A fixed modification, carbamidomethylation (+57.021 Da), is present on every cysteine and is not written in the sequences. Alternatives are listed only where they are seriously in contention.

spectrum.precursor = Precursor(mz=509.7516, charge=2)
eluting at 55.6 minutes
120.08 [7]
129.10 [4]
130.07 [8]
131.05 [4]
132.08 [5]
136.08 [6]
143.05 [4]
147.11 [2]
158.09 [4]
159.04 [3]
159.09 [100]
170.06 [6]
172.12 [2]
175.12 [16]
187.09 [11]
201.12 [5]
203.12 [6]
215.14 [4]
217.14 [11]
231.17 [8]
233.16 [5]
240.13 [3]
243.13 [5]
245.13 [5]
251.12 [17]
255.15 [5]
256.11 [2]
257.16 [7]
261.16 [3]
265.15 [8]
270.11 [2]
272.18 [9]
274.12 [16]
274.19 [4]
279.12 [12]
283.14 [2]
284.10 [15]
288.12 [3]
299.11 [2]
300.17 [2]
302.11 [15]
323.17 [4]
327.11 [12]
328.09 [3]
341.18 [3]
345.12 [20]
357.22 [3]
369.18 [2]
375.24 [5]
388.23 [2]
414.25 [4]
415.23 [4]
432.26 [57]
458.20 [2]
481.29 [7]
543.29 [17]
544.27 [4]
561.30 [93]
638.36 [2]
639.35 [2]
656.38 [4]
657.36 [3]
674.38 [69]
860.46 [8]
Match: (+43.01)-DWLEGTVR (confidence 99%)
Formula: C44H67N13O15 | Error: +0.7 ppm | Intensity explained: 69% | Measured neutral mass: 1017.489 Da
Labelled peaks:
mz,ion
175.12,y1
274.19,y2
375.24,y3
432.26,y4
561.30,y5
674.38,y6
860.46,y7
159.04,b1
345.12,b2
458.20,b3
158.09,y1-NH3
257.16,y2-NH3
357.22,y3-H2O
414.25,y4-H2O
415.23,y4-NH3
543.29,y5-H2O
544.27,y5-NH3
656.38,y6-H2O
657.36,y6-NH3
327.11,b2-H2O
131.05,a1
201.12,internal TV
215.14,internal LE-CO
243.13,internal LE
270.11,internal EGT-H2O
272.18,internal WL-CO
288.12,internal EGT
300.17,internal WL
159.09,Imm-W

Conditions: Origin (species): Homo sapiens. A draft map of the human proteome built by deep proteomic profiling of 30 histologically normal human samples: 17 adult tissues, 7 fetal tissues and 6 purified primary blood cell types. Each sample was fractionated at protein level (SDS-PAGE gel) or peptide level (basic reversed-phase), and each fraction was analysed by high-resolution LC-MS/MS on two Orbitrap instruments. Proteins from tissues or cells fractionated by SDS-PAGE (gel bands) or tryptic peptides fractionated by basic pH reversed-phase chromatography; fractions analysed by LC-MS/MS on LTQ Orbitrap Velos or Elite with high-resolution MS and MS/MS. Experimental condition: clinical group: histologically normal; time: adult; material: monocytes; extract: basic reversed-phase peptide fractionation; method: basic reversed-phase fractionation, LTQ Orbitrap Elite; fraction: 16. Enzymatic digestion was performed using trypsin. The spectra were recorded with HCD fragmentation.